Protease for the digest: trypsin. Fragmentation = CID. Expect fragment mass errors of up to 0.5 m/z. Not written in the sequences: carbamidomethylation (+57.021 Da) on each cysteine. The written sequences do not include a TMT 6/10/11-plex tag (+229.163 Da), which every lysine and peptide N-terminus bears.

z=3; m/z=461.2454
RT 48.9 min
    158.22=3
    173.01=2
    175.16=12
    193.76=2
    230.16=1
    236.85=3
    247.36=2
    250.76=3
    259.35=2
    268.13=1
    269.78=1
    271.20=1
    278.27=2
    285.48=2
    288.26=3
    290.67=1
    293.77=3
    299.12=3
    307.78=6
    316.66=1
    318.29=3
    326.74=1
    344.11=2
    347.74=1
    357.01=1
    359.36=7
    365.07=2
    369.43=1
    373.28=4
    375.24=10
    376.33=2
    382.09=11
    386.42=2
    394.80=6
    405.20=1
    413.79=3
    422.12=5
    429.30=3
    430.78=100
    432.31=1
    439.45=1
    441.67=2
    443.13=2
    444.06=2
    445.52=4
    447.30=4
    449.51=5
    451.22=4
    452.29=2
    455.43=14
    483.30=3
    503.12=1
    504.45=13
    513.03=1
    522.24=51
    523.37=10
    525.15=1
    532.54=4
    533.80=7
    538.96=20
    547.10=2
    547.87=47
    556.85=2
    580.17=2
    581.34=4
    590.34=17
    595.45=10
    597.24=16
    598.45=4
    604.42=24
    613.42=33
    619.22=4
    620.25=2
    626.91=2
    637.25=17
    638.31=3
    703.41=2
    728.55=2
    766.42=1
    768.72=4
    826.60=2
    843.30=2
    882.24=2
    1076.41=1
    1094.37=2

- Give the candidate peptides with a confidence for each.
  RNNMDFSIR
Conf.: confident

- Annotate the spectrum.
  175.16 (y1 +R), 288.26 (y2 +I), 375.24 (y3 +S), 522.24 (y4 +F), 637.25 (y5 +D), 441.67 (y7 2+ +NM), 193.76 (b1 2+ +R), 250.76 (b2 2+ +N), 307.78 (b3 2+ +N), 373.28 (b4 2+ +M), 430.78 (b5 2+ +D), 504.45 (b6 2+ +F), 1094.37 (b7 +S), 547.87 (b7 2+), 604.42 (b8 2+ +I), 483.30 (b2-NH3), 597.24 (b3-NH3), 538.96 (b7-H2O 2+), 595.45 (b8-H2O 2+), 455.43 (prec-H2O 3+), 376.33 (y3 isotope), 523.37 (y4 isotope), 638.31 (y5 isotope)